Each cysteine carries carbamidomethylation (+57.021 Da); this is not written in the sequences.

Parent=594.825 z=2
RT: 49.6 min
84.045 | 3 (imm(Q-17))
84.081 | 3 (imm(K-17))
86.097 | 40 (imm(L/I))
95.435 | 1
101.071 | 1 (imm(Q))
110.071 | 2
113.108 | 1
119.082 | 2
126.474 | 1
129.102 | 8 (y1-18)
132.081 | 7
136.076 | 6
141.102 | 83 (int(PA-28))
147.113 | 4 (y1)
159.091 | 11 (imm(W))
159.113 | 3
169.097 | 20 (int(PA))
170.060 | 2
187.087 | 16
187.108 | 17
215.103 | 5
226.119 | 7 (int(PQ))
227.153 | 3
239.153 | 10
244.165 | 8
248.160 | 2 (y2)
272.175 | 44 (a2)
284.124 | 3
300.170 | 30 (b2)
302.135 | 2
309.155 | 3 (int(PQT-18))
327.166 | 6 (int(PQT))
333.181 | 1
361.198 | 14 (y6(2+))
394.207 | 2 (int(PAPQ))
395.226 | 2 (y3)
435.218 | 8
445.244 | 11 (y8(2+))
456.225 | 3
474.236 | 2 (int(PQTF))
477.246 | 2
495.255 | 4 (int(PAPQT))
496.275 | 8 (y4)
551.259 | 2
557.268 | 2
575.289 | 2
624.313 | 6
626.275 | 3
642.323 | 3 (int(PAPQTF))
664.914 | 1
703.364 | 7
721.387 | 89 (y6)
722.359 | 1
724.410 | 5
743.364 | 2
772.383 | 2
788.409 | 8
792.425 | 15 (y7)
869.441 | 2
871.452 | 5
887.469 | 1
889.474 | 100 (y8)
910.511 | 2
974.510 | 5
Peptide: IWPAPQTFTK
Match probability: 98%
Alternatives: nothing close
PTMs: none; Calculated mass: 1187.6339 Da; Explained intensity: 76%; Backbone bonds with an ion: 7 of 9; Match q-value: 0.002; Observed mass: 1187.635 Da; Peptide ends: one end was not made by the enzyme; Order taken from the database: I1-W2, P5-Q6

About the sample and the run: Taxonomy: Sordaria macrospora. Conditions of this sample: strain: R19027 (wild type); genotype: wild type; genome: PRJNA391581; material: mycelium; time: 7 days; medium: BMM liquid medium; method: trypsin digestion, pH 8. Enzyme: trypsin.